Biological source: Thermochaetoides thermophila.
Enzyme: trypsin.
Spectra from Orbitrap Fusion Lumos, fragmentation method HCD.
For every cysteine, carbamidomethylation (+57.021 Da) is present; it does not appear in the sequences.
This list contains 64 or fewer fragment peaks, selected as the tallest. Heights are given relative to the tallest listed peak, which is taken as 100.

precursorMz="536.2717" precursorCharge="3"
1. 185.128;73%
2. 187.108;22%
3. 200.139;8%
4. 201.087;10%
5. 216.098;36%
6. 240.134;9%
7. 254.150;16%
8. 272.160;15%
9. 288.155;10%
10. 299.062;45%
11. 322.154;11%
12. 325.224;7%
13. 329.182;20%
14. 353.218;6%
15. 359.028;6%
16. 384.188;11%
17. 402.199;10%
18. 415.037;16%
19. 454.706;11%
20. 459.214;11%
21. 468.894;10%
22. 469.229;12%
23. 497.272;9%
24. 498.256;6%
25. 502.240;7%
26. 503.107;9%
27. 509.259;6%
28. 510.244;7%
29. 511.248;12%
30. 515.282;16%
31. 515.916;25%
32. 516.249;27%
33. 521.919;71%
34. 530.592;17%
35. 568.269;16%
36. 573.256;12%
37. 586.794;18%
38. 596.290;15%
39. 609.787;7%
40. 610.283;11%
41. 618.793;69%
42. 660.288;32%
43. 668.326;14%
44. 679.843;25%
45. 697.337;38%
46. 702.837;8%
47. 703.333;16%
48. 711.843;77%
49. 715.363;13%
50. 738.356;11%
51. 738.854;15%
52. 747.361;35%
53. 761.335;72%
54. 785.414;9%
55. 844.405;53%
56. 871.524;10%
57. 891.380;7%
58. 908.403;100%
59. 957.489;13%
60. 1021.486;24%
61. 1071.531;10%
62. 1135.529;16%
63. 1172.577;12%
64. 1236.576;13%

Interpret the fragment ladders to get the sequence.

The neutral mass calculated from the precursor m/z 536.2717 and charge 3+ is 1605.793 Da.

From the C-terminus, the y series, with water plus one proton (19.018) as its origin:
y2 322.154: +303.136 = a gap (could be M(+15.99) + R, in either order)
y3 459.214: +137.060 = H
y4 573.256: +114.042 = N
y5 660.288: +87.032 = S
y6 761.335: +101.047 = T
y7 908.403: +147.068 = F
y8 1021.486: +113.083 = L/I
y9 1135.529: +114.043 = N
y10 1236.576: +101.047 = T
Taking the last y ion from MH+ leaves 370.22 = a gap of unknown composition

The b-ion series, read from the N-terminus, with a start of 1.007 (one proton):
b2 185.128: +184.121 = a gap (could be A + L/I, in either order)
b3 272.160: +87.032 = S

Between the cleavages of b 272.160 and y 1236.576, by the precursor mass: 99.07 = V

From these steps alone: {184.121}SVTNLFTSNH{303.136}. Each L may be isoleucine.

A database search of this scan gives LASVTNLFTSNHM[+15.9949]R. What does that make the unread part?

184.121: LA, 184.121 by calculation
303.136: M[+15.9949]R, 303.137 by calculation
Calculated mass 1605.793 Da; observed 1605.793 Da.

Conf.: 99%
Marked peaks: 322.15 y2; 459.21 y3; 573.26 y4; 660.29 y5; 761.34 y6; 908.40 y7; 454.71 y7^2+; 1021.49 y8; 511.25 y8^2+; 1135.53 y9; 568.27 y9^2+; 1236.58 y10; 618.79 y10^2+; 668.33 y11^2+; 711.84 y12^2+; 747.36 y13^2+; 185.13 b2; 272.16 b3; 509.26 y4-64; 596.29 y5-64; 697.34 y6-64; 844.41 y7-64; 891.38 y7-17; 957.49 y8-64; 502.24 y8-18^2+; 1071.53 y9-64; 1172.58 y10-64; 586.79 y10-64^2+; 609.79 y10-18^2+; 610.28 y10-17^2+; 679.84 y12-64^2+; 702.84 y12-18^2+; 703.33 y12-17^2+; 715.36 y13-64^2+; 738.36 y13-18^2+; 738.85 y13-17^2+; 254.15 b3-18; 353.22 b4-18; 530.59 prec-17^3+; 187.11 SV internal; 216.10 TN internal; 288.16 SVT internal; 329.18 TNL internal; 402.20 SVTN internal